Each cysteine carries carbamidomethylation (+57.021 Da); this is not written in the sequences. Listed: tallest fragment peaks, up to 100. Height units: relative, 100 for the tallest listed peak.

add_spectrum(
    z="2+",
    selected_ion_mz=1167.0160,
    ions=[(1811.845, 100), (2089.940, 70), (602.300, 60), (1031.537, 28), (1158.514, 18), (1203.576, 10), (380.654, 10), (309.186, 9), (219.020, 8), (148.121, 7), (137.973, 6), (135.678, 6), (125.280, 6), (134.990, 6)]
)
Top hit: AGDYDFGAAFDGDGDRNMIIGR
Estimated confidence: weak
Observed mass: 2332.017 Da
Peak annotations:
602.300 y(11)++
1031.537 y(9)
1158.514 parent-NH3++
1203.576 y(11)
1811.845 y(17)
2089.940 y(19)

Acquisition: Organisms in this study: Spodoptera frugiperda and Trichoplusia ni. The sample: strain: High Five; material: cells; extract: tryptic peptides, high pH reversed-phase prefractionated; method: MaxQuant Andromeda peak list, HCD FTMS. The protease here was trypsin. Processing: isotope clusters collapsed and converted to charge 1; other peaks left as measured.